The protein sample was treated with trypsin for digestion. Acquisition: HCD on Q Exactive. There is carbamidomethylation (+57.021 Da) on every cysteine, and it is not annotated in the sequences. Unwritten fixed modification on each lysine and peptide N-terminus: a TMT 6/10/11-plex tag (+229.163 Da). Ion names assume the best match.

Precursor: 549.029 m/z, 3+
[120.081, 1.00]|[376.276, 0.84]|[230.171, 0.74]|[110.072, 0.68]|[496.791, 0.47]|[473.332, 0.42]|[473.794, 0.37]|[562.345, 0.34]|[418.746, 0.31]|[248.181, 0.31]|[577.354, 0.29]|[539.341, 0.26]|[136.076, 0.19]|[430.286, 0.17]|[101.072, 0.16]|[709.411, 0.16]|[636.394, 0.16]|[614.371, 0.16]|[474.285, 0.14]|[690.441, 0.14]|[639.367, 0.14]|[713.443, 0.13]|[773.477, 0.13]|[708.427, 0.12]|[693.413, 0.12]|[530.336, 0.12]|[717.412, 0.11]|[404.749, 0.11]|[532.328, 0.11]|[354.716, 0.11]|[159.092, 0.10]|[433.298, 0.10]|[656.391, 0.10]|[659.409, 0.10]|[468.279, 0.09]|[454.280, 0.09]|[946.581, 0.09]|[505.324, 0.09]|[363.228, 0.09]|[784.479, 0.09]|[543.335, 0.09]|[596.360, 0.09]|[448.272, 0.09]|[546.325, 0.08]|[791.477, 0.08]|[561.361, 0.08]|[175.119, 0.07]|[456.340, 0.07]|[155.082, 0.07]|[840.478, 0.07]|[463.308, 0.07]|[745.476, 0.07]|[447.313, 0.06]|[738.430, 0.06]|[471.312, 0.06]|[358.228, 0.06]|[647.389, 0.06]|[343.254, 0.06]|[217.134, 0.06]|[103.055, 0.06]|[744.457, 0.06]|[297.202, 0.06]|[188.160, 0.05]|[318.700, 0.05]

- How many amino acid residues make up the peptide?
  8 amino acid residues.

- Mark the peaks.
  y1 (376.28), y2 (473.33), b4 (946.58), b4++ (473.79), b5++ (530.34), intact tag (230.17)

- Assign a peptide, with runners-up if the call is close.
  KLMDLLPK [0.98]

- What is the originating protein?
  Cleavage and polyadenylation specificity factor subunit 6 (CPSF6, Q16630), residues 139 to 146.